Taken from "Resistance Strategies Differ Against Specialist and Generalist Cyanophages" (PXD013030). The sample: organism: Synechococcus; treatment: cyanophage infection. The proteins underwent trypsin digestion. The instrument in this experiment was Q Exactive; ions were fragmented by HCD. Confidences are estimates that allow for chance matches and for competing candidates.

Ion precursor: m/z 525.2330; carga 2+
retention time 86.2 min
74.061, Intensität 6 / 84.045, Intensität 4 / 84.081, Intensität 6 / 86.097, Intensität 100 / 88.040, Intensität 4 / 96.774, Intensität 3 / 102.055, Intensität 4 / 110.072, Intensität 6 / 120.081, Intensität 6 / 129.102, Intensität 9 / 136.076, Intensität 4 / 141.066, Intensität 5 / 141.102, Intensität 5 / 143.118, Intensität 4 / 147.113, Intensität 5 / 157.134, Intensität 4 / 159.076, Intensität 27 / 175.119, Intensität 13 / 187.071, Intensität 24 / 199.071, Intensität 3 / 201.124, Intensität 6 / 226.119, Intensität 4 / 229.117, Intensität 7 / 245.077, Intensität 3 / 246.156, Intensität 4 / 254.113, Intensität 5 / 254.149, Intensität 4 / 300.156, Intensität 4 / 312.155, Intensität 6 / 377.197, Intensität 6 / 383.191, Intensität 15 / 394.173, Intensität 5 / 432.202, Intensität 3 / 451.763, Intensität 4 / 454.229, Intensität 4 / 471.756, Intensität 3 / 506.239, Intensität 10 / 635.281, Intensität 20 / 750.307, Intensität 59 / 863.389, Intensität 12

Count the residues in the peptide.
Number of residues: 9.

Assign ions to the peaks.
84.045 (imm. E-H2O), 86.097 (imm. L/I), 88.040 (a(1)), 102.055 (imm. E), 159.076 (a(2)), 175.119 (y(1)), 187.071 (b(2)), 201.124 (int. ID-CO), 229.117 (int. ID), 245.077 (int. DE), 246.156 (y(2)), 300.156 (b(3)), 377.197 (y(3)), 432.202 (y(7)++), 506.239 (y(4)), 635.281 (y(5)), 750.307 (y(6)), 863.389 (y(7))

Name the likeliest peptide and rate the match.
DAIDEEMAR, 0.99